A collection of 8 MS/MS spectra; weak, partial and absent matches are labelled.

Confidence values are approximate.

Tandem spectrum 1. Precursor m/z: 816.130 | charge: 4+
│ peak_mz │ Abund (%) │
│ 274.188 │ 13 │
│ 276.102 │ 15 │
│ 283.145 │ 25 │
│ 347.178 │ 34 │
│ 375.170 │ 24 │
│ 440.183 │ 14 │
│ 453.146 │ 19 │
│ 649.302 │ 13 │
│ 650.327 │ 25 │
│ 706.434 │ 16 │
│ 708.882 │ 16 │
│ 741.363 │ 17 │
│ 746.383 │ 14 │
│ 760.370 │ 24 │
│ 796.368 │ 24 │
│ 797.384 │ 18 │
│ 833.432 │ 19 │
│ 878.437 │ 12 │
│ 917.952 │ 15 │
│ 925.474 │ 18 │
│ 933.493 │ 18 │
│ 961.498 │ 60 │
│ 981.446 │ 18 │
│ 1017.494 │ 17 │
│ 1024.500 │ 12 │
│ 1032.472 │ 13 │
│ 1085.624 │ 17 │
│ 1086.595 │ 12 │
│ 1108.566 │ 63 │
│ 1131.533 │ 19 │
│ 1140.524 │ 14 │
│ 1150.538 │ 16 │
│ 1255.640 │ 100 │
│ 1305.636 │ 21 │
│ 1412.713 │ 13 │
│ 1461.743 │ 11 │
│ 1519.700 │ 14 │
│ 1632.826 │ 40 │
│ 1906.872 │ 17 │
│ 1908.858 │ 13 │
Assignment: DTINVFPHISHTVIMEPDSM(ox)GQFEVNC(cam)K
Est. probability: 0.45
Next best: DTINVFPHISHTVIM(ox)EPDSMGQFEVNC(cam)K - 0.10; something unlisted - 0.45
Fragment assignments, assuming the first:
* 649.302 = y5
* 796.368 = y6
* 917.952 = b16^2
* 981.446 = y8
* 1461.743 = b13

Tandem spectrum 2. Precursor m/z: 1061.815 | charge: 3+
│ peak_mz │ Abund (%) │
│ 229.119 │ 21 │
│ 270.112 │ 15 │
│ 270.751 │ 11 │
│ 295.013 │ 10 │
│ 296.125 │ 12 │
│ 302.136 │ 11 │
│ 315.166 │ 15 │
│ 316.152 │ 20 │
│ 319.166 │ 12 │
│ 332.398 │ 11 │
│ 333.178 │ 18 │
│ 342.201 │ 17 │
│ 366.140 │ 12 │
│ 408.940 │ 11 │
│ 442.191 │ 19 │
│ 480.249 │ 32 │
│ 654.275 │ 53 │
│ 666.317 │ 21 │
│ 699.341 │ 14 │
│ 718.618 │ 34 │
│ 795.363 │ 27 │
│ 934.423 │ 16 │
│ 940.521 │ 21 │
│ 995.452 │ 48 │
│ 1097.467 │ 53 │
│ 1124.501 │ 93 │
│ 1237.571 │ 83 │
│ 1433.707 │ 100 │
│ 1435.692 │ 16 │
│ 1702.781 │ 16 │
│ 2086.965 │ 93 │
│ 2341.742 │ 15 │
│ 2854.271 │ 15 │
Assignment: SDLFQDDLYPDTAGPDPVLEAEEWFEGK
Est. probability: 0.90
Fragment assignments:
* 229.119 = int. DL
* 315.166 = y3-18
* 316.152 = b3
* 333.178 = y3
* 342.201 = int. VLE
* 480.249 = y4
* 666.317 = y5
* 795.363 = y6
* 934.423 = b8
* 995.452 = y8
* 1097.467 = b9
* 1124.501 = y9
* 1237.571 = y10
* 1433.707 = y12
* 1702.781 = y15
* 2086.965 = y19

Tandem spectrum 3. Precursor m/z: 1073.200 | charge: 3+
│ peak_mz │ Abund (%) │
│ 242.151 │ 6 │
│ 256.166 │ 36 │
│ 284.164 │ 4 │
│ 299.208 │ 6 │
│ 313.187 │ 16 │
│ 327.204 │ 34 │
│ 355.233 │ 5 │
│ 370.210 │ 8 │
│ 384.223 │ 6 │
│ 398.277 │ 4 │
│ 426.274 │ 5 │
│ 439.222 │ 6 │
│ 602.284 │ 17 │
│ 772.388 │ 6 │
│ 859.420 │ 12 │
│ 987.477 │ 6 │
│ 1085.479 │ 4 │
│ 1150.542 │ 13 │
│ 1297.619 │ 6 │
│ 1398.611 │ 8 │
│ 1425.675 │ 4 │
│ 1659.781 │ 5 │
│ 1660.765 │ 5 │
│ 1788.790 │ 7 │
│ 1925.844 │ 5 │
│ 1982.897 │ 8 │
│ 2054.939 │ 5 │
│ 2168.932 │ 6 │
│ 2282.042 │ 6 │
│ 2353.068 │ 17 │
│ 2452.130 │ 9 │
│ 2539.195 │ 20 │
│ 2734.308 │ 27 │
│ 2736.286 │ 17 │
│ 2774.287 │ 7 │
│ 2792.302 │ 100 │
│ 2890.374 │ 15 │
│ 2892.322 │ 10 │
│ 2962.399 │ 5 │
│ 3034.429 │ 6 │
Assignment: AIAAVGPVSVAIDAGHESFQFYQSGIYYEK
Est. probability: 0.99
Fragment assignments:
* 242.151 = int. AAV
* 256.166 = b3
* 299.208 = a4
* 327.204 = b4
* 355.233 = int. IAAV
* 398.277 = a5
* 426.274 = b5
* 439.222 = y3
* 602.284 = y4
* 772.388 = y6
* 859.420 = y7
* 987.477 = y8
* 1150.542 = y9
* 1297.619 = y10
* 1425.675 = y11
* 1659.781 = y13
* 1788.790 = y14
* 1925.844 = y15
* 1982.897 = y16
* 2168.932 = y18
* 2282.042 = y19
* 2353.068 = y20
* 2452.130 = y21
* 2539.195 = y22
* 2774.287 = y25-18
* 2792.302 = y25
* 2962.399 = y27

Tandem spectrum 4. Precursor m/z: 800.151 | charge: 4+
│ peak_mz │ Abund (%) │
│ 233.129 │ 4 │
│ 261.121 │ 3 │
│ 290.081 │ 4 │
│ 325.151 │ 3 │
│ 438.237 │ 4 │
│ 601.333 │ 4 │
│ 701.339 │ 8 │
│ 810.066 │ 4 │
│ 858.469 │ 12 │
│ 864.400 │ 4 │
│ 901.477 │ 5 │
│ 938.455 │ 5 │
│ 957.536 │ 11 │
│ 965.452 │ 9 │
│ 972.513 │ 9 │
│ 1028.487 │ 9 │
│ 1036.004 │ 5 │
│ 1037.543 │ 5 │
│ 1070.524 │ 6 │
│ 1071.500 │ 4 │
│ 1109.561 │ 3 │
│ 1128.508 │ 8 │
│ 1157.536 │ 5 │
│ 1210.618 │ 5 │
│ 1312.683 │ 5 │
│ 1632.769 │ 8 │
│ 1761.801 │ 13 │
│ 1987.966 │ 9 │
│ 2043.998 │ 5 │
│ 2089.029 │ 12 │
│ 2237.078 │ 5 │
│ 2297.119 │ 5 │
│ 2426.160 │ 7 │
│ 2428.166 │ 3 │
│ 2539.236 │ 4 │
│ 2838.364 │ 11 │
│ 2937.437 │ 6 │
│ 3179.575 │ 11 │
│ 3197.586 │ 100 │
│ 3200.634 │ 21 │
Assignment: RIGENAEAERDIYDELLTHAEIQGNVNK
Est. probability: 0.90
Fragment assignments:
* 810.066 = y21^3
* 901.477 = y8
* 972.513 = y9
* 1036.004 = b18-18^2
* 1109.561 = y10
* 1210.618 = y11
* 1632.769 = b14
* 1761.801 = b15
* 1987.966 = b17
* 2089.029 = b18
* 2297.119 = b20
* 2426.160 = b21
* 2539.236 = b22
* 2838.364 = b25
* 2937.437 = b26
* 3197.586 = p

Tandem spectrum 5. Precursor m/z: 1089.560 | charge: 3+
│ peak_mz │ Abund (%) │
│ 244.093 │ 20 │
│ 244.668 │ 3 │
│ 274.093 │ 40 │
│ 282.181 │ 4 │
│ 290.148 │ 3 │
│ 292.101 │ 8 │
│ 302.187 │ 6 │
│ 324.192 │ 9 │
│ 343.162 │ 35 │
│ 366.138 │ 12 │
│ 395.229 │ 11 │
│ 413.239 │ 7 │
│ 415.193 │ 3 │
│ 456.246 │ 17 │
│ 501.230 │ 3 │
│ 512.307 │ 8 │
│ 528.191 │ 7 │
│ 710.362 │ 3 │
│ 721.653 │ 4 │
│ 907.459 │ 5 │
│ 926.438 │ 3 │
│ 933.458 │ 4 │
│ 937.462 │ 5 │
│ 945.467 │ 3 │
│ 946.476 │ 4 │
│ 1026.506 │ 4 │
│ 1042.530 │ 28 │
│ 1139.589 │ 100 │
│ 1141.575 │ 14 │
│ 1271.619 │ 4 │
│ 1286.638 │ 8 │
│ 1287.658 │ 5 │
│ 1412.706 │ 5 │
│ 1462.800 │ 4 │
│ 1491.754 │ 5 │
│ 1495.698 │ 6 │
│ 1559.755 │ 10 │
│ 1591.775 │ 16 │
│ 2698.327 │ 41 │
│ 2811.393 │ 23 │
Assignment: NEVLLGVDNVLIC(cam)HVTGFFPPPVDVSWSR
Est. probability: 0.90
Fragment assignments:
* 244.093 = b2
* 343.162 = b3
* 456.246 = b4
* 937.462 = b9-17
* 945.467 = y8
* 1042.530 = y9
* 1139.589 = y10
* 1271.619 = y22^2
* 1286.638 = y11
* 1559.755 = b14-17
* 1591.775 = y14
* 2698.327 = y24
* 2811.393 = y25

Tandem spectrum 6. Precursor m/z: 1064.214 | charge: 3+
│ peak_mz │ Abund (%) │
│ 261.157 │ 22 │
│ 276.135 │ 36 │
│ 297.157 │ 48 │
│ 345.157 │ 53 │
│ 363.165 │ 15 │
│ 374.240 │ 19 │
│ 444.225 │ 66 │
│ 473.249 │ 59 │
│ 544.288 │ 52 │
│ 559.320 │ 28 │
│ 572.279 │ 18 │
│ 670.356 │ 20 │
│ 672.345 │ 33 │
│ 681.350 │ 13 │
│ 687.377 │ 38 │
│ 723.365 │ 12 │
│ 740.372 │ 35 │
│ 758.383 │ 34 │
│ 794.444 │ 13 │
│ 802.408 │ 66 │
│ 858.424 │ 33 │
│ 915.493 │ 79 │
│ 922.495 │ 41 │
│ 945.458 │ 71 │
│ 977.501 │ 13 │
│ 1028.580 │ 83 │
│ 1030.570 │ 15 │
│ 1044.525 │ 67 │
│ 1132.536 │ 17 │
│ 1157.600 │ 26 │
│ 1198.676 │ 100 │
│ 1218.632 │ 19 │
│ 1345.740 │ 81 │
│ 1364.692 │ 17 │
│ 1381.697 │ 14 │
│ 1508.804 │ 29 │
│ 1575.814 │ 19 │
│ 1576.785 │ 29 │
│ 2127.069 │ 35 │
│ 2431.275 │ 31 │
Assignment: IAVPAPTDIQFFDISPSSFIVSWQAPNSR
Est. probability: 0.90
Fragment assignments:
* 297.157 = int. QAP
* 473.249 = y4
* 544.288 = y5
* 672.345 = y6
* 858.424 = y7
* 945.458 = y8
* 1044.525 = y9
* 1157.600 = y10
* 1575.814 = y14

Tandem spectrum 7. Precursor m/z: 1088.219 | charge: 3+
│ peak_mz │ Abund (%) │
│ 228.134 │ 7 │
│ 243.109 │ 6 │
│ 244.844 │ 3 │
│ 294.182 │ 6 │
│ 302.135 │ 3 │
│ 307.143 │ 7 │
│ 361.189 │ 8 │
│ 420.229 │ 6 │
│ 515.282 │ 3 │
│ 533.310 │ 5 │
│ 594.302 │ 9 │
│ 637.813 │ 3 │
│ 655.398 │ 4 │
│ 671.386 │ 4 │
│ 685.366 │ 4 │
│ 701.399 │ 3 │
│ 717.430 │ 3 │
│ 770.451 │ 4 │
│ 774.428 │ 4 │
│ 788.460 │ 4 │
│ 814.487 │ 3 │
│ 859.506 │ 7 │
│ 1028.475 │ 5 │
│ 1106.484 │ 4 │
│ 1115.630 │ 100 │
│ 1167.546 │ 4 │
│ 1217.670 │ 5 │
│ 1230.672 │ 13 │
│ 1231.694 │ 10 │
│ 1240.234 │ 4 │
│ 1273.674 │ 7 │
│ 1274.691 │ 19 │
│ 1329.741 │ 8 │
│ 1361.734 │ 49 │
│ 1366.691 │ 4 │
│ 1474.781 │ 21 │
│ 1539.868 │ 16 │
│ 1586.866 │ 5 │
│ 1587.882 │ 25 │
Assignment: NQADFSTASTTILDEEPIVNSGLAAALLLC(cam)K
Est. probability: 0.90
Fragment assignments:
* 243.109 = b2
* 307.143 = y2
* 420.229 = y3
* 533.310 = y4
* 717.430 = y6
* 770.451 = y15^2
* 788.460 = y7
* 859.506 = y8
* 1106.484 = b11-18
* 1230.672 = y12
* 1329.741 = y13
* 1539.868 = y15

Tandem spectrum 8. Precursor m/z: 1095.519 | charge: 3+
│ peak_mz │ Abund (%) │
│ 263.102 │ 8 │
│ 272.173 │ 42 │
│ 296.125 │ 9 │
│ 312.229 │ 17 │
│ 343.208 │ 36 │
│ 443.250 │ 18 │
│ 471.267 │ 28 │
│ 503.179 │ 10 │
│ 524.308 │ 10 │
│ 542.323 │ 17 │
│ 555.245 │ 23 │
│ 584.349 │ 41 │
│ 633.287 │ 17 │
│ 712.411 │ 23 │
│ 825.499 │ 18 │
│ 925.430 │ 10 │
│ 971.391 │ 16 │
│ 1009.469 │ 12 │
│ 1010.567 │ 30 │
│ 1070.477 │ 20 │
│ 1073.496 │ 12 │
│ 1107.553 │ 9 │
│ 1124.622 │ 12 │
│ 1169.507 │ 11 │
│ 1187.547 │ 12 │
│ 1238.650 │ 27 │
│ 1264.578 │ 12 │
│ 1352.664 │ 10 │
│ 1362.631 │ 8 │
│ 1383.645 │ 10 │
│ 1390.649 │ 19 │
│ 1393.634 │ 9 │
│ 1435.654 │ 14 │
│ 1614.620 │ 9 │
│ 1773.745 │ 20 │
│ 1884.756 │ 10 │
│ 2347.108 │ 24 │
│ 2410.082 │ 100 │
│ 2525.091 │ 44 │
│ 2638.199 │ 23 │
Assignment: QEFDLPEDVNPESVSC(cam)SLNNGQLQIQAPR
Est. probability: 0.90
Fragment assignments:
* 272.173 = y2
* 343.208 = y3
* 471.267 = y4
* 503.179 = b4-17
* 555.245 = int. PEDVN
* 584.349 = y5
* 633.287 = b5
* 712.411 = y6
* 825.499 = y7
* 1010.567 = y9
* 1073.496 = b9
* 1124.622 = y10
* 1169.507 = b10-18
* 1238.650 = y11

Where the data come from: The sample material stems from Danio rerio. Protein cleavage by trypsin. Data were collected on Q Exactive HF. Processing: isotope clusters collapsed and converted to charge 1; other peaks left as measured.